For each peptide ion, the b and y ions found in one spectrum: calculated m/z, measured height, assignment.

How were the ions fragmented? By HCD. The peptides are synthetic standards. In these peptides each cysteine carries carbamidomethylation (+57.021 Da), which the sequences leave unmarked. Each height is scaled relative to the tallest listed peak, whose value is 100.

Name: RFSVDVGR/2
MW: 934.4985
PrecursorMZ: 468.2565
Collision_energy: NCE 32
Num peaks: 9
175.119 35 y1
331.209 100 y3
446.236 4 y4
490.277 4 b4
605.304 87 b5
632.336 9 y6
704.373 9 b6
761.394 13 b7
779.405 22 y7

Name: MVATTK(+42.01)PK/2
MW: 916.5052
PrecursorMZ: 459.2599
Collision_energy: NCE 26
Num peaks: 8
231.116 29 b2
244.166 8 y2
302.153 5 b3
414.271 3 y3
515.319 7 y4
616.366 17 y5
687.404 100 y6
786.472 15 y7

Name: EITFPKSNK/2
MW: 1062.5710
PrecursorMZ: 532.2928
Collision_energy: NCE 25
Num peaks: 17
147.113 8 y1
243.134 33 b2
261.156 2 y2
287.171 3 y5²⁺
344.182 15 b3
348.188 7 y3
360.706 6 y6²⁺
402.219 1 b7²⁺
411.229 42 y7²⁺
467.771 13 y8²⁺
476.283 4 y4
491.250 3 b4
573.336 100 y5
720.404 31 y6
803.430 5 b7
821.452 97 y7
917.473 7 b8

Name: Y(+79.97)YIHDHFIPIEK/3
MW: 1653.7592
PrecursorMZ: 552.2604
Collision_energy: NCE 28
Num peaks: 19
147.113 44 y1
276.155 31 y2
329.125 6 b4²⁺
407.100 46 b2
442.255 29 y7²⁺
455.168 34 b6²⁺
486.292 100 y4
499.769 6 y8²⁺
520.184 19 b3
528.702 66 b7²⁺
568.298 37 y9²⁺
585.244 50 b8²⁺
599.376 19 y5
624.840 69 y10²⁺
633.771 22 b9²⁺
772.270 19 b5
909.329 20 b6
1056.397 24 b7
1169.482 55 b8

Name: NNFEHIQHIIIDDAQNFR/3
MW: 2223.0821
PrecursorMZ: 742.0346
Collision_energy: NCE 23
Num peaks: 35
175.119 1 y1
229.093 10 b2
322.187 1 y2
376.162 4 b3
436.230 4 y3
489.736 1 y8²⁺
505.204 1 b4
510.736 54 b8²⁺
564.289 5 y4
567.278 100 b9²⁺
602.820 5 y10²⁺
623.820 95 b10²⁺
635.326 15 y5
642.263 4 b5
671.349 12 y11²⁺
680.362 36 b11²⁺
735.378 6 y12²⁺
737.875 19 b12²⁺
750.353 16 y6
755.347 4 b6
791.920 7 y13²⁺
795.389 17 b13²⁺
830.908 6 b14²⁺
860.450 12 y14²⁺
865.380 38 y7
883.406 7 b7
894.937 5 b15²⁺
924.971 14 y15²⁺
951.958 2 b16²⁺
978.464 59 y8
998.505 18 y16²⁺
1020.465 9 b8
1025.493 2 b17²⁺
1091.548 50 y9
1204.632 5 y10

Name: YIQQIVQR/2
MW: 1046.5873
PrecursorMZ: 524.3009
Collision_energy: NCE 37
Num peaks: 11
175.119 21 y1
277.155 9 b2
303.178 18 y2
386.227 1 y6²⁺
402.246 30 y3
405.213 5 b3
515.330 31 y4
533.272 1 b4
643.389 47 y5
771.447 100 y6
884.531 11 y7

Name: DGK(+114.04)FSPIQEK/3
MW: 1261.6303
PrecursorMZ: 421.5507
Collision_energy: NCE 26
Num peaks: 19
147.113 6 y1
173.056 4 b2
208.100 1 b3²⁺
276.155 4 y2
307.679 52 y5²⁺
325.151 6 b5²⁺
351.195 6 y6²⁺
373.677 2 b6²⁺
404.214 20 y3
415.194 22 b3
517.298 21 y4
545.798 3 y8²⁺
562.262 10 b4
574.309 5 y9²⁺
614.351 100 y5
649.294 13 b5
701.383 17 y6
746.347 3 b6
848.451 5 y7

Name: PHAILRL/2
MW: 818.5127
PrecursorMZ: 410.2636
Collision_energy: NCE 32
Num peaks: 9
235.119 50 b2
288.203 4 y2
306.156 4 b3
344.716 3 b6²⁺
361.737 68 y6²⁺
401.287 12 y3
514.371 27 y4
585.408 100 y5
722.467 23 y6

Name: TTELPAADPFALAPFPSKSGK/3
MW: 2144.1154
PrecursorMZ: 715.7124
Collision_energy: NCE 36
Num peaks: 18
147.113 4 y1
203.103 29 b2
291.166 12 y3
332.145 37 b3
419.261 4 y4
424.237 3 y8²⁺
445.229 3 b4
603.346 93 y6
673.877 9 y13²⁺
750.414 14 y7
847.467 100 y8
850.954 12 y17²⁺
918.504 46 y9
1031.588 22 y10
1102.625 15 y11
1249.694 5 y12
1346.747 48 y13
1461.774 3 y14

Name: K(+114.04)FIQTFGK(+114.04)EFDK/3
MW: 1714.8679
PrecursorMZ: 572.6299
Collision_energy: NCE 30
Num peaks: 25
147.113 17 y1
252.152 3 b3²⁺
262.140 13 y2
316.182 6 b4²⁺
366.706 5 b5²⁺
390.214 18 b2
390.698 13 y5²⁺
409.208 15 y3
419.209 12 y6²⁺
492.743 16 y7²⁺
503.298 31 b3
538.251 23 y4
543.267 5 y8²⁺
607.296 3 y9²⁺
631.356 24 b4
663.838 2 y10²⁺
732.404 38 b5
737.372 2 y11²⁺
780.389 17 y5
837.410 100 y6
879.472 4 b6
936.494 2 b7
984.479 29 y7
1085.526 19 y8
1213.585 2 y9